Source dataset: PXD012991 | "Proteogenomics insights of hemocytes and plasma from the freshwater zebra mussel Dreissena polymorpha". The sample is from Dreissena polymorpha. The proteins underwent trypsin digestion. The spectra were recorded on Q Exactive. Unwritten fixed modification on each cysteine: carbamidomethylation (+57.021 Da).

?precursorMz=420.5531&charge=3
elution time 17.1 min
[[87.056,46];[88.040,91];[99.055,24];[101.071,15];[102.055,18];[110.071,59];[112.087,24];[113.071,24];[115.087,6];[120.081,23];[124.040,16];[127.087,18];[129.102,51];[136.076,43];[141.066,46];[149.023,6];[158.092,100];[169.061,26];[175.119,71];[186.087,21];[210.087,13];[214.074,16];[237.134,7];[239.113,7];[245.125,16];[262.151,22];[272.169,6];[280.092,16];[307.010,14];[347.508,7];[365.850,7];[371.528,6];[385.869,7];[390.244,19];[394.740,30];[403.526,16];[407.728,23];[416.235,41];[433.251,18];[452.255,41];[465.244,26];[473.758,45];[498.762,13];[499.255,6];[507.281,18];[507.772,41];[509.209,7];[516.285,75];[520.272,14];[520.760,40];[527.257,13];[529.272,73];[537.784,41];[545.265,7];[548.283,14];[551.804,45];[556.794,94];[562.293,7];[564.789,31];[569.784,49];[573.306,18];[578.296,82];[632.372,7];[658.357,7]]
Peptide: NAQDRLEK[Carbamyl]SR
Reliability: high
PTMs: carbamylation on K8
Calculated monoisotopic mass: 1258.6378 Da
Species: Dreissena polymorpha
Measured neutral mass: 1258.637 Da
Stretches of unproven order: D4-L6
Peak identities: 175.119 (y1), 262.151 (y2), 433.251 (y3), 562.293 (y4), 473.758 (y7²⁺), 537.784 (y8²⁺), 573.306 (y9²⁺), 186.087 (b2), 245.125 (y2-NH3), 545.265 (y4-NH3), 658.357 (y5-NH3), 407.728 (y6-NH3²⁺), 465.244 (y7-NH3²⁺), 529.272 (y8-NH3²⁺), 564.789 (y9-NH3²⁺), 169.061 (b2-NH3), 87.056 (a1), 158.092 (a2), 88.040 (imm(D)), 101.071 (imm(Q)), 102.055 (imm(E)), 112.087 (imm(R-NH3))